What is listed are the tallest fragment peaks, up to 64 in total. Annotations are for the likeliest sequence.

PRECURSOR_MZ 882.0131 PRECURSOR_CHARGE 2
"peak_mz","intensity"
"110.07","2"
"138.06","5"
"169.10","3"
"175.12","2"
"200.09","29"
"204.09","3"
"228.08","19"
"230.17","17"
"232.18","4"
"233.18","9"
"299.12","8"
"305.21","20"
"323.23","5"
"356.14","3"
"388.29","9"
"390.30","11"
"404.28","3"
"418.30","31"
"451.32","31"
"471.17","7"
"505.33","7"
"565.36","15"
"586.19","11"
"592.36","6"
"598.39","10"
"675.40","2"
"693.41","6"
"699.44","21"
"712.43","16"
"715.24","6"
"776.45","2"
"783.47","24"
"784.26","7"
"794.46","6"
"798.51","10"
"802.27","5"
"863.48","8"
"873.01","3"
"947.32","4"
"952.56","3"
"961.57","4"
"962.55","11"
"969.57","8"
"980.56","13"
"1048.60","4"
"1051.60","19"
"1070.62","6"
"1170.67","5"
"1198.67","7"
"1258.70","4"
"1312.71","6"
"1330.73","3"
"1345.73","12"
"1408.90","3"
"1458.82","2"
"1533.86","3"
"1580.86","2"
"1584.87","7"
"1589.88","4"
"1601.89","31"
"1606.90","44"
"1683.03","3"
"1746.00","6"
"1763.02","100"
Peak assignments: 451.32: y1 +K[TMTpro], 565.36: y2 +N, 712.43: y3 +F, 783.47: y4 +A, 969.57: y6 +SV, 1070.62: y7 +T, 1258.70: y9 +ST, 1345.73: y10 +S, 418.30: b1 +[TMTpro]-I, 505.33: b2 +S, 592.36: b3 +S, 693.41: b4 +T, 794.46: b5 +T, 980.56: b7 +SV, 1051.60: b8 +A, 1198.67: b9 +F, 1312.71: b10 +N, 675.40: b4-H2O, 776.45: b5-H2O, 863.48: b6-H2O, 962.55: b7-H2O, 390.30: a1, 952.56: a7, 1170.67: a9, 873.01: precursor-H2O++, 1763.02: precursor, 305.21: tag ion
Best candidate: [TMTpro]-ISSTTSVAFNK[TMTpro] [0.99]
Modifications: a TMTpro tag on the N-terminus and a TMTpro tag on K11
Formula: C66[13C]14H133N15[15N]4O24
Bonds covered: 9 of 10
Observed mass: 1762.012 Da
Stretches of unproven order: S6-V7

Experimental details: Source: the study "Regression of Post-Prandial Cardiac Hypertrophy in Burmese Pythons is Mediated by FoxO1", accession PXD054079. Organism: Python bivittatus. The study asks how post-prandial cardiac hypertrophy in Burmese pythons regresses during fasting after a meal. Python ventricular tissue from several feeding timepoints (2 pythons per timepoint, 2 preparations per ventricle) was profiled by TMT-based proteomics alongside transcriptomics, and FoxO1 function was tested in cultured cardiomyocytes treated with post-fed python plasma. Experimental condition: material: heart ventricle tissue; mixed: pooled feeding timepoints (TMT multiplex). Peptides were generated by digestion with trypsin. The peptides were measured on Q Exactive HF-X. These are deconvoluted peaks, so an ion of higher charge, the precursor included, can appear at its 1+ m/z.